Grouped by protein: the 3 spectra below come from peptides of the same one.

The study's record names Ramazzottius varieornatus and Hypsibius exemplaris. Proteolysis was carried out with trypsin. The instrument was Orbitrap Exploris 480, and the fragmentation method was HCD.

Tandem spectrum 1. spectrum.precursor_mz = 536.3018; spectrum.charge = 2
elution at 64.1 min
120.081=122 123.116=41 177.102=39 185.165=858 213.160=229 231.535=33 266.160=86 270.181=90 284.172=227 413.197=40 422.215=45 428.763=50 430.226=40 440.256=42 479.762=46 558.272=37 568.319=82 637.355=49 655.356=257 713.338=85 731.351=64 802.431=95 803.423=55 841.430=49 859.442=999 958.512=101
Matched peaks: y(2) (284.17), y(4) (440.26), y(6) (568.32), y(7) (655.36), y(8) (802.43), y(9) (859.44), y(9)++ (430.23), y(10) (958.51), y(10)++ (479.76), b(2) (213.16), b(3) (270.18), y(2)-H2O (266.16), y(9)-H2O (841.43), a(2) (185.17), immonium F (120.08)
Potential peptides:
1. LVGFSGAGVHK (99%)

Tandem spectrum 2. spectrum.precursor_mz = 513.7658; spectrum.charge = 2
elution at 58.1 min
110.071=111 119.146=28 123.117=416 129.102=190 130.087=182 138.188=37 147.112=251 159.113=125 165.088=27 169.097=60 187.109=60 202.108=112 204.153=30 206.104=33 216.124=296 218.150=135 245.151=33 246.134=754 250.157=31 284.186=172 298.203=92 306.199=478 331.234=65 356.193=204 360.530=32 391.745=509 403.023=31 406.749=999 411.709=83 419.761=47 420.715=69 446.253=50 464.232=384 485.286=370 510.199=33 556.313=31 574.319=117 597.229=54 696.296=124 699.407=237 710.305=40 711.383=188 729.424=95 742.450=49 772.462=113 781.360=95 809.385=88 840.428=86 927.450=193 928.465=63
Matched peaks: y(1) (147.11), y(2) (218.15), y(3) (331.23), y(4) (446.25), y(5) (574.32), y(6) (711.38), y(6)++ (356.19), y(7) (840.43), y(7)++ (420.72), y(8) (927.45), y(8)++ (464.23), b(2) (187.11), b(6) (696.30), b(7) (809.39), y(1)-H2O (129.10), y(1)-NH3 (130.09), y(5)-H2O (556.31), y(7)-H2O++ (411.71), b(2)-H2O (169.10), a(2) (159.11), EHQD internal (510.20), immonium H (110.07)
Potential peptides:
1. VSEHQDLAK (99%)

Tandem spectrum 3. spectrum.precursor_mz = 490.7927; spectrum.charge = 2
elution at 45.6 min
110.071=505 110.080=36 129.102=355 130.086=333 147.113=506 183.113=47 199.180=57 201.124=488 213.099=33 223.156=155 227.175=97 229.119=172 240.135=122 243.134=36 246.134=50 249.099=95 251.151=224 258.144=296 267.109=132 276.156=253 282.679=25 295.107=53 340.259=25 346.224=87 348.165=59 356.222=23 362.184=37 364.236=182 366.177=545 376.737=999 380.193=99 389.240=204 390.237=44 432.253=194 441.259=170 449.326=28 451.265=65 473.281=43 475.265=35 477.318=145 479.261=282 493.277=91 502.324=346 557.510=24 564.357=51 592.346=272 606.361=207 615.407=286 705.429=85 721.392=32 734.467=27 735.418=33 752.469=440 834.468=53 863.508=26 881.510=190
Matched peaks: y(1) (147.11), y(2) (276.16), y(3) (389.24), y(4) (502.32), y(5) (615.41), y(6) (752.47), y(6)++ (376.74), y(7) (881.51), y(7)++ (441.26), b(2) (229.12), b(3) (366.18), b(4) (479.26), b(4)++ (240.14), b(5) (592.35), b(6) (705.43), b(7) (834.47), y(1)-H2O (129.10), y(1)-NH3 (130.09), y(2)-H2O (258.14), y(7)-H2O++ (432.25), b(3)-H2O (348.17), a(2) (201.12), a(4) (451.27), II-CO internal (199.18), HI-CO internal (223.16), II internal (227.18), IE internal (243.13), EH-H2O internal (249.10), HI internal (251.15), EH internal (267.11), III internal (340.26), EHI-H2O internal (362.18), HII internal (364.24), EHI internal (380.19), HIII internal (477.32), EHII internal (493.28), immonium H (110.07)
Potential peptides:
1. VEHIIIEK (99%)

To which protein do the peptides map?
Apolipoprotein B-100 (BV898_00099, A0A1W0XEP6, Hypsibius exemplaris).